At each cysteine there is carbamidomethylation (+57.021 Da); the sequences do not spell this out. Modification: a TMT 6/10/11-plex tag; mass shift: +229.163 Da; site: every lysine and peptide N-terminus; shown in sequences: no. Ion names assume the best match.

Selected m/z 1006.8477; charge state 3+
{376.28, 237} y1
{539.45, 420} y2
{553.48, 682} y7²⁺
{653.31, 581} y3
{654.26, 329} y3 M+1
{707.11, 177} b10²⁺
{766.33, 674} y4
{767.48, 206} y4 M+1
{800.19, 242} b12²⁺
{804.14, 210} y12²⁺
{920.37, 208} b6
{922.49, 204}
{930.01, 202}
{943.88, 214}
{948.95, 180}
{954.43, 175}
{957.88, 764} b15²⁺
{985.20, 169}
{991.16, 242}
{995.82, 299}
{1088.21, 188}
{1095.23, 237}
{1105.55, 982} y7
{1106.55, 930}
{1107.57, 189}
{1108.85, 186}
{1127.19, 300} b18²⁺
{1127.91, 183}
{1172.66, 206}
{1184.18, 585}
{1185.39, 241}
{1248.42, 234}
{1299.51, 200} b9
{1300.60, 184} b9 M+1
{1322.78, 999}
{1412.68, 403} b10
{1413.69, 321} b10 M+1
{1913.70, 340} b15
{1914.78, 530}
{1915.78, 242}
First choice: LDLADYTYDLGEEDAPELLNYK
Estimated probability: 90%
Modified residues: only the fixed ones; Elemental formula: C131[13C]8H210N26[15N]2O46; Monoisotopic mass: 3017.5163 Da; Error: +1.6 ppm; Backbone bonds with an ion: 9 of 21; From protein: Bone morphogenetic protein 1 (Bmp1, P98063); Position in protein: 30-51; Species: Mus musculus; Termini: one end was not made by the enzyme; Residues whose order the peaks leave open: L1-Y6, T7-D9, G11-E12, E13-A15, P16-L18

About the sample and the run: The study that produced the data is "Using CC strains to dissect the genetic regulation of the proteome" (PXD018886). The analysed material came from Mus musculus. Conditions of this sample: material: liver; strain: Collaborative Cross inbred strains (mixed); mixed: 10 Collaborative Cross mice of both sexes plus pooled reference channel. Digest: trypsin. Instrument and fragmentation method: Orbitrap Fusion Lumos, CID. Fragment tolerance: 0.5 m/z.